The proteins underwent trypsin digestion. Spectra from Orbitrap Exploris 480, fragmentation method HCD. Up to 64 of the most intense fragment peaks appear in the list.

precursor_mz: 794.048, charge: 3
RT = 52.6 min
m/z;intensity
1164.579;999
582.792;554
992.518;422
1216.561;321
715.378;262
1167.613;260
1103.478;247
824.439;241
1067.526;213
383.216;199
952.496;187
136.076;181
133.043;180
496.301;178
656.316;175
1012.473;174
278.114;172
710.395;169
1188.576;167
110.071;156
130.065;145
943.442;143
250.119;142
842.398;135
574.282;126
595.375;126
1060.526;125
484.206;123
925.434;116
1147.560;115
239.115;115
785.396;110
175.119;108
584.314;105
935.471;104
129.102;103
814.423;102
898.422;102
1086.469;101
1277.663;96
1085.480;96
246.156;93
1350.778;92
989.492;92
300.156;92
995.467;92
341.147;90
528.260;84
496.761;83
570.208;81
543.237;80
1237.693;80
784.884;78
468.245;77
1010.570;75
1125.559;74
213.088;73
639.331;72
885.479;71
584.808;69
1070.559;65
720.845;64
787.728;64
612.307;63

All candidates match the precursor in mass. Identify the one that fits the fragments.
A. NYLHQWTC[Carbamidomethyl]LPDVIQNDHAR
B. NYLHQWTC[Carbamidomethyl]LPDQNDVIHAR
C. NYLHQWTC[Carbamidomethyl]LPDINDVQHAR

Answer: B
Matches (b and y ions) = 17 for A, 21 for B and 17 for C.

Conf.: 0.99
Marked peaks: 175.119 y1 | 246.156 y2 | 383.216 y3 | 496.301 y4 | 595.375 y5 | 710.395 y6 | 824.439 y7 | 952.496 y8 | 1067.526 y9 | 1164.579 y10 | 582.792 y10++ | 1277.663 y11 | 639.331 y11++ | 995.467 y16++ | 278.114 b2 | 528.260 b4 | 656.316 b5 | 842.398 b6 | 943.442 b7 | 1103.478 b8 | 1216.561 b9 | 935.471 y8-NH3 | 1147.560 y10-NH3 | 574.282 y10-NH3++ | 925.434 b7-H2O | 543.237 b8-H2O++ | 250.119 a2 | 213.088 PD internal | 341.147 PDQ internal | 110.071 imm H | 133.043 imm C(cam) | 136.076 imm Y